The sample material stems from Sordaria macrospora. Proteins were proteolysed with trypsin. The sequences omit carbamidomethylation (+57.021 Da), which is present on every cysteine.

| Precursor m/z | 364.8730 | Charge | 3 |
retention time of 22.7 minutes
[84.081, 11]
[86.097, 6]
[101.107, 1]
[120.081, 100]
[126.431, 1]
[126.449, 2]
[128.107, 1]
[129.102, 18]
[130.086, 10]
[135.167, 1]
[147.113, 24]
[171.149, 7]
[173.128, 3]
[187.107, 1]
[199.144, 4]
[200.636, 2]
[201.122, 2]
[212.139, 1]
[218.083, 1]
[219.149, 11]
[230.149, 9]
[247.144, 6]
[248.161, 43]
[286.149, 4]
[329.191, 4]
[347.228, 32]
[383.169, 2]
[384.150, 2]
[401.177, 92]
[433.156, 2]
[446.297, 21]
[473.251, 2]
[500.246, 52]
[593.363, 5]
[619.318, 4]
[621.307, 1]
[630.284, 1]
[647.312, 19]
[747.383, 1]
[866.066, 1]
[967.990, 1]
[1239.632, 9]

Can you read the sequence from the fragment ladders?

Given a precursor m/z of 364.8730 and a charge of 3+, the neutral mass equals 1091.597 Da.

Beginning at water plus a proton (19.018), read the y ions from the C-terminus:
y1 147.113: +128.095 = K
y2 248.161: +101.048 = T
y3 347.228: +99.067 = V
y4 446.297: +99.069 = V
y5 593.363: +147.066 = F
End of the y ladder to MH+: 499.24 = residues not identified by this step

The b ladder begins at 1.007 (a proton) and is read from the N-terminus:
b2 286.149: +285.142 = a gap, perhaps E + R, or V + W
b3 401.177: +115.028 = D
b4 500.246: +99.069 = V
b5 647.312: +147.066 = F

Partial sequence: <gap 285.142>DVFVVTK.

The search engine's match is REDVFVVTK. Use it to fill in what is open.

RE weighs 285.144, for the gap of 285.142.
The whole peptide comes to 1091.598 Da, against 1091.597 measured.

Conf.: 99%
Matched peaks: y(1) = 147.113, y(2) = 248.161, y(3) = 347.228, y(4) = 446.297, y(5) = 593.363, b(2) = 286.149, b(3) = 401.177, b(4) = 500.246, b(5) = 647.312, y(1)-H2O = 129.102, y(1)-NH3 = 130.086, y(2)-H2O = 230.149, b(3)-H2O = 383.169, b(3)-NH3 = 384.150, b(5)-NH3 = 630.284, a(5) = 619.318, int(VV-CO) = 171.149, int(VT-CO) = 173.128, int(VV) = 199.144, int(VT) = 201.122, int(VF-CO) = 219.149, int(VF) = 247.144, imm. K-NH3 = 84.081, imm. K = 101.107, imm. F = 120.081